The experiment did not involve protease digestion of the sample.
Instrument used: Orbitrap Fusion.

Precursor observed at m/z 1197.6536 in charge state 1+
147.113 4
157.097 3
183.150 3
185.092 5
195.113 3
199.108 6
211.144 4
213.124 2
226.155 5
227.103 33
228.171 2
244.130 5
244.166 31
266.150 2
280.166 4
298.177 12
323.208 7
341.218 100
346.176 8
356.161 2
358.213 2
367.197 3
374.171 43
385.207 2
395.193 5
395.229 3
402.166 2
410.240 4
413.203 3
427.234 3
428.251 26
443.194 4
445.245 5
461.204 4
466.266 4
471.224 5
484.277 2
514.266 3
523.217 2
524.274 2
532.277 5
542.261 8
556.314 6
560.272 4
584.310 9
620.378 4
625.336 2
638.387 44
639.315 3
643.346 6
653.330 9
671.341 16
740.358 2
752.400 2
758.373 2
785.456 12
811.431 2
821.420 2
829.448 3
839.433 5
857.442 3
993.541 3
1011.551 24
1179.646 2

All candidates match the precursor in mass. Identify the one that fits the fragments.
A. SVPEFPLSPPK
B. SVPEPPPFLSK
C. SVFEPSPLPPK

A.

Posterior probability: 99%
Fragment ions: {"147.11": "y1", "157.10": "int(SP-CO)", "183.15": "int(PL-CO)", "185.09": "int(SP)", "195.11": "int(PP)", "199.11": "int(PE-CO)", "211.14": "int(PL)", "226.16": "y2-H2O", "227.10": "int(PE)", "244.17": "y2", "280.17": "int(PLS-H2O)", "298.18": "int(PLS)", "323.21": "y3-H2O", "341.22": "y3", "356.16": "int(PEF-H2O)", "358.21": "int(FPL)", "374.17": "int(PEF)", "385.21": "a4", "395.23": "int(PLSP)", "410.24": "y4-H2O", "413.20": "b4", "428.25": "y4", "445.25": "int(FPLS)", "471.22": "int(PEFP)", "532.28": "a5", "542.26": "b5-H2O", "560.27": "b5", "584.31": "int(PEFPL)", "620.38": "y6-H2O", "638.39": "y6", "639.32": "b6-H2O", "671.34": "int(PEFPLS)", "752.40": "b7-H2O", "785.46": "y7", "829.45": "a8", "839.43": "b8-H2O", "857.44": "b8", "993.54": "y9-H2O", "1011.55": "y9", "1179.65": "p-H2O"}